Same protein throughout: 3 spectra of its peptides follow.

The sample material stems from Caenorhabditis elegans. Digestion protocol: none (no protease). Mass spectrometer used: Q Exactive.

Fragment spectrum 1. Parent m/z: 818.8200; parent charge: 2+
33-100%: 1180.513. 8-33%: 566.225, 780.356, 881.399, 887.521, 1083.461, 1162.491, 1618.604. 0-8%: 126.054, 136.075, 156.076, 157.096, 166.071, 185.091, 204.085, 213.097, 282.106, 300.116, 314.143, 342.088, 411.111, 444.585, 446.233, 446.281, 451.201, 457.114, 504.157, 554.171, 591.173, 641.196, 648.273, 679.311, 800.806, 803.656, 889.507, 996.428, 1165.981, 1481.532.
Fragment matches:
ion	m/z
y_11	1180.51
y_8	881.40
y_5	566.23
y_10	1083.46
y_7	780.36
y_11-H2O	1162.49
y_1	156.08
y_9	996.43
y_6	679.31
internal DPS	300.12
b_4	457.11
y_4	451.20
y_12++	648.27
b_14	1481.53
internal DPS-H2O	282.11
b_5	554.17
internal PS-CO	157.10
b_3	342.09
y_2	213.10
b_6	641.20
internal PS	185.09
y_3	314.14
Sequence: (pyro)-QDDDPSDTTIDHTGH (very strong)

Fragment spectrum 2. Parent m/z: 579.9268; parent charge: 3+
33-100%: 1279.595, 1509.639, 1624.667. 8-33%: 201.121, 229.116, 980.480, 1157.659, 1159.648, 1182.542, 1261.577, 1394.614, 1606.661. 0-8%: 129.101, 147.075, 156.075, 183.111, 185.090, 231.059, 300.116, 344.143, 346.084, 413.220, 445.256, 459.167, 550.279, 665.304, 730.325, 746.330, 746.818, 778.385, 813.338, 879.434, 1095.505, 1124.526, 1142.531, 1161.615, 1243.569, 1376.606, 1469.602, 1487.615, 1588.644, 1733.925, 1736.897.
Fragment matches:
ion	m/z
y_11	1279.60
y_14	1624.67
y_13	1509.64
y_12	1394.61
y_14-H2O	1606.66
b_2	229.12
y_11-H2O	1261.58
y_10	1182.54
a_2	201.12
y_8	980.48
y_5	665.30
y_4	550.28
y_9	1095.51
y_7	879.43
y_1	156.08
b_4	459.17
y_6	778.39
y_12-H2O	1376.61
b_3	344.14
internal DPS	300.12
y_3	413.22
y_13-NH3++	746.82
internal DDD	346.08
internal DD	231.06
internal PS	185.09
Sequence: IDDDPSDTTIDHTRH (very strong)

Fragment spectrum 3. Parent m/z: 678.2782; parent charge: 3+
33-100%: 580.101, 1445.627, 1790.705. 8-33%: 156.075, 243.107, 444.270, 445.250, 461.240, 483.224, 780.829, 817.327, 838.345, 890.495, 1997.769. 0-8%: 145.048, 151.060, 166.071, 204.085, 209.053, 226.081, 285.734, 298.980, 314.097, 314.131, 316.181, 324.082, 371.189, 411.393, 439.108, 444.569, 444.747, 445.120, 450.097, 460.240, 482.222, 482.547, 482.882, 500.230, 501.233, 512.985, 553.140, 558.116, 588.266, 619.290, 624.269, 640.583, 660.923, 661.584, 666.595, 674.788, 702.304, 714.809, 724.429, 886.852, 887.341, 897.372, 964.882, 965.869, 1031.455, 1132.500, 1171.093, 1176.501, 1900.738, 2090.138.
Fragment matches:
ion	m/z
y_13	1445.63
y_16	1790.71
y_14++	780.83
y_15++	838.35
b_2	243.11
y_7	817.33
y_1	156.08
y_13-NH3++	714.81
b_2-NH3	226.08
y_16-H2O++	886.85
y_16-NH3++	887.34
y_17-H2O	1900.74
y_10	1132.50
y_9	1031.46
y_11++	624.27
y_12++	674.79
y_6	702.30
internal DPT	314.13
internal TTI	316.18
Sequence: NQDDDPTDTTIDHTGHNH (very strong)

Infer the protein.
Filaggrin-like (CELE_F40F8.5, H2L2A2).

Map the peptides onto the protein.
IDDDPSDTTIDHTRH (175-189), NQDDDPTDTTIDHTGHNH (196-213), QDDDPSDTTIDHTGH (330-344).

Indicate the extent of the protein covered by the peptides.
A total of 48 of 448 residues (11%).